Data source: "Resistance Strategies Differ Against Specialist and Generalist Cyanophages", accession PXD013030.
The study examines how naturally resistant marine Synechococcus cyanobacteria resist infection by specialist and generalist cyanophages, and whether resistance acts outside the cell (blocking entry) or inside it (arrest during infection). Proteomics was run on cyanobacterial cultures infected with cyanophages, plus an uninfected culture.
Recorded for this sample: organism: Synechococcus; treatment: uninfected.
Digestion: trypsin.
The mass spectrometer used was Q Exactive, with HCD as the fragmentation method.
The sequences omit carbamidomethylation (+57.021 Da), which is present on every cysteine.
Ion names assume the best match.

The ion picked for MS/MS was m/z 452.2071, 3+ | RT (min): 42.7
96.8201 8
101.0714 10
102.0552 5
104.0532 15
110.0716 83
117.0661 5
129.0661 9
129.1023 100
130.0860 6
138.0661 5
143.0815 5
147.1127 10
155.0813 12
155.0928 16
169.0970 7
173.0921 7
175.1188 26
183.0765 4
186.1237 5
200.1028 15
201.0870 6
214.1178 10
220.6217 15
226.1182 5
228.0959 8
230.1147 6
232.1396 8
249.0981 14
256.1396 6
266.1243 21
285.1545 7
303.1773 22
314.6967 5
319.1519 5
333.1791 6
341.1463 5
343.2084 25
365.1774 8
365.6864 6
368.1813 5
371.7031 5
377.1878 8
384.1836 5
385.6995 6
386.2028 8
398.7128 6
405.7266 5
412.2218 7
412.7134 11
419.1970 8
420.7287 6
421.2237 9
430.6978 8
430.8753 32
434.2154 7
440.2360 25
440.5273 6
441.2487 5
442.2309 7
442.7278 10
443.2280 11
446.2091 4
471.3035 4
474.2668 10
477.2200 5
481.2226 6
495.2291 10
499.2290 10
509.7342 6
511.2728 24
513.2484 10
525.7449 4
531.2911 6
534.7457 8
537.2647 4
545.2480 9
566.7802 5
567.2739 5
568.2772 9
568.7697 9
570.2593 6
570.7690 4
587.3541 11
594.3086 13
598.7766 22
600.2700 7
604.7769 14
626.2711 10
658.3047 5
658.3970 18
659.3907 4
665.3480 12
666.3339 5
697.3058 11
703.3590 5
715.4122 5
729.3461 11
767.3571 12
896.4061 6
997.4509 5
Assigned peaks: y1 +R = 175.12, y2 +G = 232.14, y3 +A = 303.18, y4 +H = 440.24, y4^2 = 220.62, y5 +A = 511.27, y5^2 = 256.14, y6 +M[+15.9949] = 658.30, y7 +A = 729.35, y7^2 = 365.18, y8^2 +M = 430.70, y9^2 +T = 481.22, y10^2 +G = 509.73, y11^2 +A = 545.25, b2 +HQ = 266.12, b5 +AGT = 495.23, b6 +M = 626.27, b7 +A = 697.31, y6-CH4SO = 594.31, y7-CH4SO = 665.35, y7-CH4SO^2 = 333.18, y11-CH4SO^2 = 513.25, y12-H2O^2 = 600.27, b2-NH3 = 249.10, b3-H2O = 319.15, b5-H2O = 477.22, precursor-CH4SO^3 = 430.88, precursor-H2O^3 = 446.21, internal-AGT = 230.11, imm Q = 101.07, imm M = 104.05, imm H = 110.07
Hits:
- HQAGTMAM[+15.9949]AHAGR [confident]
Mods: oxidation on M8
Molecular formula: C53H87N21O17S2
Calculated monoisotopic mass: 1353.6030 Da
Error: -2.6 ppm
Bond coverage: 11 of 12
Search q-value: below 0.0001
Precursor neutral mass: 1353.599 Da